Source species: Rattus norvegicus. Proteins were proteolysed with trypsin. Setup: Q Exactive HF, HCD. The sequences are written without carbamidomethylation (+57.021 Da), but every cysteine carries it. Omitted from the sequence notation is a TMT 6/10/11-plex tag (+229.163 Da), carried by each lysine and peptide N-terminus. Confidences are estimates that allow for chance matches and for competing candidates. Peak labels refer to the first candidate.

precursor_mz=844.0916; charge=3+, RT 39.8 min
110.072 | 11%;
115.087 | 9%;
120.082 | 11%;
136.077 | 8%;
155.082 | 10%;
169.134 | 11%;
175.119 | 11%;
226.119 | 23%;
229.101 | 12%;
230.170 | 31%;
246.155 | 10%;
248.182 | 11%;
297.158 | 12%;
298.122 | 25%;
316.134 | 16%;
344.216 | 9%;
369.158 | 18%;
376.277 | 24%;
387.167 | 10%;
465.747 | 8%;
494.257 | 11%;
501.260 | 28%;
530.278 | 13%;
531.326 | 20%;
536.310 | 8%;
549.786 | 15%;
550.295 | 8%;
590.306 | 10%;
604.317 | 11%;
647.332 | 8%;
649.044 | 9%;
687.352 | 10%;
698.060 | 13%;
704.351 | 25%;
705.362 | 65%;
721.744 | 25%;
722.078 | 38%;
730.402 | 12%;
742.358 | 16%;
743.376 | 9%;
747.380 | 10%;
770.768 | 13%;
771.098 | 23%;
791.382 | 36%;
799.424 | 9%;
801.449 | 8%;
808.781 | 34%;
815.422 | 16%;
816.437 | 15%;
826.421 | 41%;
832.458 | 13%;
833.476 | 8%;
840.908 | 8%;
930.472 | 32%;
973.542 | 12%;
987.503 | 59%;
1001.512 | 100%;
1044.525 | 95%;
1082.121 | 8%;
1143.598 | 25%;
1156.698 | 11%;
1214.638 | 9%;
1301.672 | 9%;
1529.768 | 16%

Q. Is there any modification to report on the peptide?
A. No modification to report.

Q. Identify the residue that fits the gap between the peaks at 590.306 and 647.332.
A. For a gap of 57.026, the match is glycine (G), with residue mass 57.021.

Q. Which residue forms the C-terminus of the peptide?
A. R, that is, arginine.

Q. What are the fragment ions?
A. y(1) +R = 175.119 | y(6) = 590.306 | y(7) +G = 647.332 | y(8) +G = 704.351 | y(9) +S = 791.382 | y(11) +PV = 987.503 | y(11)^2 = 494.257 | y(12) +G = 1044.525 | y(13) +V = 1143.598 | y(14) +A = 1214.638 | y(15) +S = 1301.672 | y(17) +PM = 1529.768 | b(4) = 604.317 | b(5) +T = 705.362 | b(7) +PQ = 930.472 | b(8) +A = 1001.512 | b(5)-18 = 687.352 | internal GP = 155.082 | internal PQ = 226.119 | internal PM = 229.101 | internal PQA = 297.158 | internal PMS-18 = 298.122 | internal PMS = 316.134 | imm F = 120.082 | whole tag = 230.170

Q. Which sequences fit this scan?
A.
1. TGSETPQAPMSAVGPVSGGPGGFGR (0.99)

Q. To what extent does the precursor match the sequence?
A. From the calculated m/z, 844.0901, an error of +1.8 ppm follows.

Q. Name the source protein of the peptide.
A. Paraspeckle component 1 (Pspc1, Q4KLH4), residues 482 to 506.

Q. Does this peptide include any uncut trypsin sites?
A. No.